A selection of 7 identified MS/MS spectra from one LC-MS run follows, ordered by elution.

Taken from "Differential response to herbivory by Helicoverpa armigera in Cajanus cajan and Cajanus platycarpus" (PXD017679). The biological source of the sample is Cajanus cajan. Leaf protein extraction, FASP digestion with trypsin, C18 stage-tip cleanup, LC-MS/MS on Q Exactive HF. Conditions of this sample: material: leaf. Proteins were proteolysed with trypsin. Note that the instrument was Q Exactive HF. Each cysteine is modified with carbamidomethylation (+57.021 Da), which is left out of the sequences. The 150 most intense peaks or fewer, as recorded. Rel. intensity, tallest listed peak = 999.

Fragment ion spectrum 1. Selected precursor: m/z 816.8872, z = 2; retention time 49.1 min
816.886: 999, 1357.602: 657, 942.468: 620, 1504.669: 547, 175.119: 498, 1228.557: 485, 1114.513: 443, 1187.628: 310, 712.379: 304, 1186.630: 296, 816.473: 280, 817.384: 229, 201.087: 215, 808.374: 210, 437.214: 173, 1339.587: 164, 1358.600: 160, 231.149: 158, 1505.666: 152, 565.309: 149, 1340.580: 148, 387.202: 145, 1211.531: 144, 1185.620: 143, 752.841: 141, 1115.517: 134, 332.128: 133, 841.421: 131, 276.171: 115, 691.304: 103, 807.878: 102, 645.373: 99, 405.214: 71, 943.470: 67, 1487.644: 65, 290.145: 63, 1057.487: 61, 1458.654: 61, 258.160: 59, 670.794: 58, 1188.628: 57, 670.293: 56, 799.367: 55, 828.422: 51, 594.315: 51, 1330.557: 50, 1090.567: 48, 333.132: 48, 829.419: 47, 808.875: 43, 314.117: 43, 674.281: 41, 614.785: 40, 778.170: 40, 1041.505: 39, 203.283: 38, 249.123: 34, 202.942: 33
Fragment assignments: 175.119 [y1] | 290.145 [y2] | 437.214 [y3] | 565.309 [y4] | 712.379 [y5] | 841.421 [y6] | 942.468 [y7] | 1057.487 [y8] | 1114.513 [y9] | 1228.557 [y10] | 614.785 [y10++] | 1357.602 [y11] | 1504.669 [y12] | 752.841 [y12++] | 276.171 [b2] | 405.214 [b3] | 691.304 [b6] | 1458.654 [b12] | 1211.531 [y10-NH3] | 1339.587 [y11-H2O] | 670.293 [y11-H2O++] | 670.794 [y11-NH3++] | 1487.644 [y12-NH3] | 258.160 [b2-H2O] | 387.202 [b3-H2O] | 674.281 [b6-NH3] | 807.878 [prec-H2O++] | 808.374 [prec-NH3++] | 816.886 [prec++] | 808.875 [prec-NH3++ isotope] | 817.384 [prec++ isotope] | 943.470 [y7 isotope] | 1115.517 [y9 isotope] | 1340.580 [y11-H2O isotope] | 1358.600 [y11 isotope] | 1505.666 [y12 isotope]
Candidates, best first:
* KFENGDTEFKFDR (99%)
PTMs: none
Molecular formula: C73H105N19O24
Precursor mass error: +1.1 ppm
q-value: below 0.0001
Protein's organism: Cajanus cajan

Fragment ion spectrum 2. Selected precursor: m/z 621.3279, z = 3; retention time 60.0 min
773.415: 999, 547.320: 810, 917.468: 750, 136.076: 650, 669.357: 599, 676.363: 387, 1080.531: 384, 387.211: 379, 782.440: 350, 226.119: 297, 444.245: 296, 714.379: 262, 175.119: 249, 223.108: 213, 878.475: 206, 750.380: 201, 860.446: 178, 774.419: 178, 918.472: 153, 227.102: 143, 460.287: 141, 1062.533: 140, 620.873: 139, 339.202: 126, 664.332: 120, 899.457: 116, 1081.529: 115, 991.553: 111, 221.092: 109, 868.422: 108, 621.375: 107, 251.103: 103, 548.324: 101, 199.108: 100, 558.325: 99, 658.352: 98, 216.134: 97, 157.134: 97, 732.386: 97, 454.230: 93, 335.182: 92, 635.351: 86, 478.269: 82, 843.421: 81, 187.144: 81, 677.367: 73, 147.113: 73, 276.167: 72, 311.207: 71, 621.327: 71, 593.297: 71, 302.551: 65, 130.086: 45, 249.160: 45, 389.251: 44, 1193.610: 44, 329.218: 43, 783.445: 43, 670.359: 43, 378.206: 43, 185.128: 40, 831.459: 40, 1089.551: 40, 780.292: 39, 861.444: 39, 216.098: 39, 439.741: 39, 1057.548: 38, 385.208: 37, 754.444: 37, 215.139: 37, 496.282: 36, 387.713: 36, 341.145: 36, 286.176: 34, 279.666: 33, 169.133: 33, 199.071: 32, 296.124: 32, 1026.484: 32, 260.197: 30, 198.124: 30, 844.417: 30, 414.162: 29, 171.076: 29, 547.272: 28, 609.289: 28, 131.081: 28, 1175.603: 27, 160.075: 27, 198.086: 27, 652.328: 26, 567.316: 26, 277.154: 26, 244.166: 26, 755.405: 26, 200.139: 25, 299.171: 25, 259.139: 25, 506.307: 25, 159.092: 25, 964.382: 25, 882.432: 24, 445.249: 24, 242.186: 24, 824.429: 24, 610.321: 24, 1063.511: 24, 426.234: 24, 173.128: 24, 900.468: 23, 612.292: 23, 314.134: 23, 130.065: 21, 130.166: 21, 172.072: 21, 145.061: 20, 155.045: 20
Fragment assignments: 175.119 [y1] | 276.167 [y2] | 389.251 [y3] | 460.287 [y4] | 547.320 [y5] | 676.363 [y6] | 773.415 [y7] | 387.211 [y7++] | 860.446 [y8] | 917.468 [y9] | 1080.531 [y10] | 1193.610 [y11] | 216.134 [b2] | 329.218 [b3] | 444.245 [b4] | 669.357 [b6] | 335.182 [b6++] | 782.440 [b7] | 1089.551 [b10] | 259.139 [y2-NH3] | 658.352 [y6-H2O] | 755.405 [y7-H2O] | 378.206 [y7-H2O++] | 843.421 [y8-NH3] | 899.457 [y9-H2O] | 1063.511 [y10-NH3] | 1175.603 [y11-H2O] | 198.124 [b2-H2O] | 199.108 [b2-NH3] | 311.207 [b3-H2O] | 426.234 [b4-H2O] | 652.328 [b6-NH3] | 754.444 [a7] | 621.327 [prec+++] | 145.061 [int. GS] | 157.134 [int. AI-CO] | 185.128 [int. AI] | 187.144 [int. IT-CO] | 215.139 [int. IT] | 221.092 [int. YG] | 226.119 [int. PQ] | 227.102 [int. PE] | 242.186 [int. KL] | 249.160 [int. IY-CO] | 277.154 [int. IY] | 286.176 [int. AIT] | 296.124 [int. SPE-H2O] | 314.134 [int. SPE] | 339.202 [int. PQI] | 341.145 [int. DPQ] | 454.230 [int. LDPQ] | 136.076 [immonium Y] | 387.713 [y7++ isotope] | 445.249 [b4 isotope] | 548.324 [y5 isotope] | 670.359 [b6 isotope] | 677.367 [y6 isotope] | 774.419 [y7 isotope] | 783.445 [b7 isotope] | 844.417 [y8-NH3 isotope] | 861.444 [y8 isotope] | 900.468 [y9-H2O isotope] | 918.472 [y9 isotope] | 1081.529 [y10 isotope]
Candidates, best first:
* SKLDPQIYGSPESAITR (99%)
PTMs: none
Molecular formula: C81H132N22O28
Precursor mass error: +2.0 ppm
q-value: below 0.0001
Protein's organism: Cajanus cajan

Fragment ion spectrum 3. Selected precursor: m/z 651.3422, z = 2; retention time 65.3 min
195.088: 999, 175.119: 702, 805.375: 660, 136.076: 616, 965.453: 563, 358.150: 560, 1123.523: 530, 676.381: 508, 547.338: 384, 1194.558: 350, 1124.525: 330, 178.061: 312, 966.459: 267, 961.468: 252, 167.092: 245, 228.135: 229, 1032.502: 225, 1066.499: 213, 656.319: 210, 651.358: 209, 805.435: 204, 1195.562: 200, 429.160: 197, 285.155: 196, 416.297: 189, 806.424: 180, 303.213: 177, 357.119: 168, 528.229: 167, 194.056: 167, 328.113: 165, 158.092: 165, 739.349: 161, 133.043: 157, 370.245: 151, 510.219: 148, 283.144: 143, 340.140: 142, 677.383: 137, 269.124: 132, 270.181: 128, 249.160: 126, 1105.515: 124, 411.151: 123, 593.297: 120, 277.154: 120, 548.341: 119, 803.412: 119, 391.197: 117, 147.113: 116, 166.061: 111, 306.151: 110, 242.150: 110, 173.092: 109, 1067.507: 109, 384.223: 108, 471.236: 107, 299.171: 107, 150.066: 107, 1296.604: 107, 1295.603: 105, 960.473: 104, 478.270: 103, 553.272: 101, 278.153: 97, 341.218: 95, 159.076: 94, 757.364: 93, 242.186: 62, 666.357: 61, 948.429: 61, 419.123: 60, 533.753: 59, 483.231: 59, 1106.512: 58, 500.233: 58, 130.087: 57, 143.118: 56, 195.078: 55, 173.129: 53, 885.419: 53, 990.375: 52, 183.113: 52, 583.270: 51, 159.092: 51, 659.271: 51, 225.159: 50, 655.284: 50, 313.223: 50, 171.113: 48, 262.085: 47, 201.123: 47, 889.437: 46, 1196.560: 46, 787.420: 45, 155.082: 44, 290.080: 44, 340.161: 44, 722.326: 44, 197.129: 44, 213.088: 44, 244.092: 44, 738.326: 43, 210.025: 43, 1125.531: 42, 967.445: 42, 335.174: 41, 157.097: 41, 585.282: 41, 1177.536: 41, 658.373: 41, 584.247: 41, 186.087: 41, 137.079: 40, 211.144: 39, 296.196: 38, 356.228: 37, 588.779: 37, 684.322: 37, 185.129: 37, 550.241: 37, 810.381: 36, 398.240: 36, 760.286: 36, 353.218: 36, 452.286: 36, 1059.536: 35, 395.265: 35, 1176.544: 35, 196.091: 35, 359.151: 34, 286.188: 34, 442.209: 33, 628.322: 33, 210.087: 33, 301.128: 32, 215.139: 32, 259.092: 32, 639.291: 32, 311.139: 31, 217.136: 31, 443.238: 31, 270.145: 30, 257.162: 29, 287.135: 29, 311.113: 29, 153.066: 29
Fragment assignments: 147.113 [y1] | 278.153 [y2] | 478.270 [y4] | 593.297 [y5] | 805.375 [y7] | 961.468 [y9] | 1032.502 [y10] | 157.097 [b2] | 270.181 [b3] | 341.218 [b4] | 398.240 [b5] | 130.087 [y1-NH3] | 242.186 [a3] | 313.223 [a4] | 370.245 [a5]
Candidates, best first:
* VGIAGVPDDTVMK (90%)
PTMs: none
Molecular formula: C56H96N14O19S
Precursor mass error: +0.1 ppm
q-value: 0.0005
Protein's organism: Cajanus cajan
Probably co-isolated: GHYLNATAGTCEEMIKR/3 at m/z 650.98, with 175.119 [y1] | 195.088 [b2] | 303.213 [y2] | 358.150 [b3] | 416.297 [y3] | 471.236 [b4] | 547.338 [y4] | 585.282 [b5] | 656.319 [b6] | 676.381 [y5] | 757.364 [b7] | 885.419 [b9] | 965.453 [y7] | 1066.499 [y8] | 1123.523 [y9] | 1194.558 [y10] | 1295.603 [y11]

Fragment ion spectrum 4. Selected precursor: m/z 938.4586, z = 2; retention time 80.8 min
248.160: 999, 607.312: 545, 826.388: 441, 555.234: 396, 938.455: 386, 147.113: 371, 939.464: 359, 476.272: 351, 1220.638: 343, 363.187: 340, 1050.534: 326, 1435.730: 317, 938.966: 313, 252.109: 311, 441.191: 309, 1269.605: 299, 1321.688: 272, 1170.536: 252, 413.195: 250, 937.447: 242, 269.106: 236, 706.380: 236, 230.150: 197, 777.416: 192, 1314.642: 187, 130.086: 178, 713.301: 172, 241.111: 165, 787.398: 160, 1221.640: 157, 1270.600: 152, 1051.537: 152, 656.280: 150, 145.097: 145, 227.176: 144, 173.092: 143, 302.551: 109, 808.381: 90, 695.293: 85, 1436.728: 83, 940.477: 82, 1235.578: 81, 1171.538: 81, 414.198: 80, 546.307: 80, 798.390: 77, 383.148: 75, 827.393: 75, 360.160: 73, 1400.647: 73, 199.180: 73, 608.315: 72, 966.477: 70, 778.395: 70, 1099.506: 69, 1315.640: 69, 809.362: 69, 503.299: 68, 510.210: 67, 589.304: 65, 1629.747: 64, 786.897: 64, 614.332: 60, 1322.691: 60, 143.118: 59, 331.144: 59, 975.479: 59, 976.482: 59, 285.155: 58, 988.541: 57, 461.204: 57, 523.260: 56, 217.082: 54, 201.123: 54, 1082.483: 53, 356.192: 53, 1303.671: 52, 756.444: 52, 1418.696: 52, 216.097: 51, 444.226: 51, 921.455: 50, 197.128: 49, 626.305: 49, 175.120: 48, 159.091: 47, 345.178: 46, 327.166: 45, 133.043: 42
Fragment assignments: 147.113 [y1] | 248.160 [y2] | 363.187 [y3] | 476.272 [y4] | 607.312 [y5] | 706.380 [y6] | 777.416 [y7] | 1050.534 [y9] | 1220.638 [y11] | 1321.688 [y12] | 1435.730 [y13] | 786.897 [y14++] | 173.092 [b2] | 441.191 [b4] | 555.234 [b5] | 656.280 [b6] | 713.301 [b7] | 826.388 [b8] | 1099.506 [b10] | 1170.536 [b11] | 1269.605 [b12] | 1400.647 [b13] | 130.086 [y1-NH3] | 230.150 [y2-H2O] | 345.178 [y3-H2O] | 589.304 [y5-H2O] | 1303.671 [y12-H2O] | 1418.696 [y13-NH3] | 695.293 [b7-H2O] | 808.381 [b8-H2O] | 809.362 [b8-NH3] | 921.455 [b9-H2O] | 1082.483 [b10-NH3] | 626.305 [b12-H2O++] | 145.097 [a2] | 413.195 [a4] | 798.390 [a8] | 938.455 [prec++] | 199.180 [int. IL-CO] | 216.097 [int. NT] | 217.082 [int. DT] | 227.176 [int. IL] | 241.111 [int. MH-CO] | 252.109 [int. HN] | 269.106 [int. MH] | 331.144 [int. CAV] | 360.160 [int. MLD] | 383.148 [int. MHN] | 444.226 [int. GILC] | 461.204 [int. MLDT] | 133.043 [immonium C(cam)] | 414.198 [a4 isotope] | 608.315 [y5 isotope] | 827.393 [b8 isotope] | 1051.537 [y9 isotope] | 1171.538 [b11 isotope] | 1221.640 [y11 isotope] | 1270.600 [b12 isotope] | 1322.691 [y12 isotope] | 1436.728 [y13 isotope]
Candidates, best first:
* TAMHNTGILCAVMLDTK (99%)
PTMs: only the fixed ones
Molecular formula: C78H134N22O25S3
Precursor mass error: -1.4 ppm
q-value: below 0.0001
Protein's organism: Cajanus cajan

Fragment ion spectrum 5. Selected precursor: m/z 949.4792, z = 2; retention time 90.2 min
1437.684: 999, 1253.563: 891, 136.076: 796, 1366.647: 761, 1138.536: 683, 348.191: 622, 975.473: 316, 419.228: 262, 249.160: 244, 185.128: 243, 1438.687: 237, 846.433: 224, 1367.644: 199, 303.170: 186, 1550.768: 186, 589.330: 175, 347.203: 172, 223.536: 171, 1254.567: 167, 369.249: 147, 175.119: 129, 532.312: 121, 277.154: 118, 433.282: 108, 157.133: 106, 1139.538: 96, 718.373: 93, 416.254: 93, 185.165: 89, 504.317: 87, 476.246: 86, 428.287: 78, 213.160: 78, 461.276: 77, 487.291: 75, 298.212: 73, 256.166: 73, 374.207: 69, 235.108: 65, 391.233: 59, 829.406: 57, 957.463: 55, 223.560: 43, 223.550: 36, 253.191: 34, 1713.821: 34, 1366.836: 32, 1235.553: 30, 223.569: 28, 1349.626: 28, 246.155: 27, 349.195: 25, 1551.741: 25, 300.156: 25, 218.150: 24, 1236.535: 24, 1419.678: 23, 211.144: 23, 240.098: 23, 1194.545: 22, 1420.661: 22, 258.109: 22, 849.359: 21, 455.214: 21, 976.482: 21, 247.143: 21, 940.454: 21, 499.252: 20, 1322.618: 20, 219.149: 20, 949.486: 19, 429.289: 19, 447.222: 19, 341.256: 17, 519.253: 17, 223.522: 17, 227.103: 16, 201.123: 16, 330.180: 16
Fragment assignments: 175.119 [y1] | 246.155 [y2] | 347.203 [y3] | 476.246 [y4] | 589.330 [y5] | 718.373 [y6] | 846.433 [y7] | 975.473 [y8] | 1138.536 [y9] | 1253.563 [y10] | 1366.647 [y11] | 1437.684 [y12] | 1550.768 [y13] | 1713.821 [y14] | 185.128 [b2] | 348.191 [b3] | 461.276 [b4] | 532.312 [b5] | 829.406 [y7-NH3] | 957.463 [y8-H2O] | 1235.553 [y10-H2O] | 1236.535 [y10-NH3] | 1349.626 [y11-NH3] | 1419.678 [y12-H2O] | 1420.661 [y12-NH3] | 330.180 [b3-H2O] | 157.133 [a2] | 433.282 [a4] | 504.317 [a5] | 235.108 [int. AY] | 240.098 [int. EQ-H2O] | 249.160 [int. YI-CO] | 258.109 [int. EQ] | 277.154 [int. YI] | 298.212 [int. IAL] | 300.156 [int. ALD] | 419.228 [int. AYIA] | 136.076 [immonium Y] | 349.195 [b3 isotope] | 976.482 [y8 isotope] | 1139.538 [y9 isotope] | 1254.567 [y10 isotope] | 1367.644 [y11 isotope] | 1438.687 [y12 isotope]
Candidates, best first:
* LAYIALDYEQELETAR (99%)
PTMs: none
Molecular formula: C85H132N20O29
Precursor mass error: -1.6 ppm
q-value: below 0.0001
Protein's organism: Cajanus cajan

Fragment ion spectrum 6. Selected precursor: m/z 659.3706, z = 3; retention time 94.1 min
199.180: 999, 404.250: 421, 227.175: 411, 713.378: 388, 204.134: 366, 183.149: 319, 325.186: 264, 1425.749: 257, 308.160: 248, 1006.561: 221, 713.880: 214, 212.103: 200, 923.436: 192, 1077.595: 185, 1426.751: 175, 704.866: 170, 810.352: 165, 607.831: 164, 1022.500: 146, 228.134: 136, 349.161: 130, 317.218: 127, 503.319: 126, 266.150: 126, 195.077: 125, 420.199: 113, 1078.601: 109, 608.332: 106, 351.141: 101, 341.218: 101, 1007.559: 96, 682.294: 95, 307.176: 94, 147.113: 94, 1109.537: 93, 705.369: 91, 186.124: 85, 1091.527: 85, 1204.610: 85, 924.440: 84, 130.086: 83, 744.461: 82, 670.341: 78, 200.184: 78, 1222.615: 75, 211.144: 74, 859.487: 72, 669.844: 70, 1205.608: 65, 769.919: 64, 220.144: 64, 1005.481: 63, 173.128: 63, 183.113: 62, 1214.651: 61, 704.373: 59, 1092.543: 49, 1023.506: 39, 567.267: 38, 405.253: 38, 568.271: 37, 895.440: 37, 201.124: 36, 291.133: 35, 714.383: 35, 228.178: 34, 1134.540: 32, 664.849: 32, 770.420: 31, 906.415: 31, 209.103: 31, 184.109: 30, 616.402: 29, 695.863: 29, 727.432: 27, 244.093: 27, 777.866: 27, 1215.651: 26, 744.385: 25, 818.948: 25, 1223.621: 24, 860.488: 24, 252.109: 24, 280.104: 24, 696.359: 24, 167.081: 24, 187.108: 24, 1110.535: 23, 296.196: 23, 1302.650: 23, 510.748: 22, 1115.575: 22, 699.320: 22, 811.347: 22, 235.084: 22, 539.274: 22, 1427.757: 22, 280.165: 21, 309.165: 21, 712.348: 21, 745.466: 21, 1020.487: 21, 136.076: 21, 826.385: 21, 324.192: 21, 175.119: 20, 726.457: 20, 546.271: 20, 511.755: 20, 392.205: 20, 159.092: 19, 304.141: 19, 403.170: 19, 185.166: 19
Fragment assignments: 147.113 [y1] | 204.134 [y2] | 317.218 [y3] | 404.250 [y4] | 503.319 [y5] | 616.402 [y6] | 744.461 [y7] | 859.487 [y8] | 1006.561 [y9] | 1077.595 [y10] | 1214.651 [y11] | 607.831 [y11++] | 664.849 [y12++] | 1425.749 [y13] | 713.378 [y13++] | 769.919 [y14++] | 227.175 [b2] | 341.218 [b3] | 130.086 [y1-NH3] | 186.124 [y2-H2O] | 187.108 [y2-NH3] | 726.457 [y7-H2O] | 727.432 [y7-NH3] | 704.373 [y13-H2O++] | 704.866 [y13-NH3++] | 324.192 [b3-NH3] | 199.180 [a2] | 173.128 [int. SI-CO] | 183.113 [int. SI-H2O] | 183.149 [int. PI-CO] | 184.109 [int. NP-CO] | 201.124 [int. SI] | 209.103 [int. HA] | 211.144 [int. PI] | 212.103 [int. NP] | 228.134 [int. LN] | 244.093 [int. DQ] | 252.109 [int. NH] | 325.186 [int. LNP] | 349.161 [int. PNH] | 420.199 [int. PNHA] | 567.267 [int. PNHAF] | 682.294 [int. PNHAFD] | 200.184 [a2 isotope] | 228.178 [b2 isotope] | 405.253 [y4 isotope] | 608.332 [y11++ isotope] | 705.369 [y13-NH3++ isotope] | 713.880 [y13++ isotope] | 714.383 [y13++ 2nd isotope] | 745.466 [y7 isotope] | 770.420 [y14++ isotope] | 860.488 [y8 isotope] | 1007.559 [y9 isotope] | 1078.601 [y10 isotope] | 1215.651 [y11 isotope] | 1426.751 [y13 isotope] | 1427.757 [y13 2nd isotope]
Candidates, best first:
* LLNPIPNHAFDQLVSIGK (99%)
PTMs: none
Molecular formula: C91H146N24O25
Precursor mass error: +0.4 ppm
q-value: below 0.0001
Protein's organism: Cajanus cajan

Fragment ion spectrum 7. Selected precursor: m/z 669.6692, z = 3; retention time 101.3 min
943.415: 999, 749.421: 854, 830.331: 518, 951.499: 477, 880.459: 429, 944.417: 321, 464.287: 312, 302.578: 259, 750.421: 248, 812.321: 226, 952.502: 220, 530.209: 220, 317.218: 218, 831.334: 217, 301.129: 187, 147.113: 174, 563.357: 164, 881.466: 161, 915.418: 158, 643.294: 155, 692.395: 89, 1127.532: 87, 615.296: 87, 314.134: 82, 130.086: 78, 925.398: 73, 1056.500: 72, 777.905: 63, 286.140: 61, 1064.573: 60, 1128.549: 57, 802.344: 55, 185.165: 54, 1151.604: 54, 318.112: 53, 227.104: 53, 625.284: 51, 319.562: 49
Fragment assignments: 147.113 [y1] | 317.218 [y3] | 464.287 [y4] | 563.357 [y5] | 692.395 [y6] | 749.421 [y7] | 880.459 [y8] | 951.499 [y9] | 1064.573 [y10] | 301.129 [b2] | 830.331 [b7] | 943.415 [b8] | 1056.500 [b9] | 1127.532 [b10] | 130.086 [y1-NH3] | 812.321 [b7-H2O] | 925.398 [b8-H2O] | 915.418 [a8] | 227.104 [int. PE] | 286.140 [int. GEV] | 314.134 [int. PES] | 318.112 [int. MGE] | 530.209 [int. PESSE] | 643.294 [int. PESSEL] | 750.421 [y7 isotope] | 831.334 [b7 isotope] | 881.466 [y8 isotope] | 944.417 [b8 isotope] | 952.502 [y9 isotope]
Candidates, best first:
* YHPESSELLAMGEVFGLK (99%)
PTMs: none
Molecular formula: C91H139N21O28S
Precursor mass error: +1.9 ppm
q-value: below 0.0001
Protein's organism: Cajanus cajan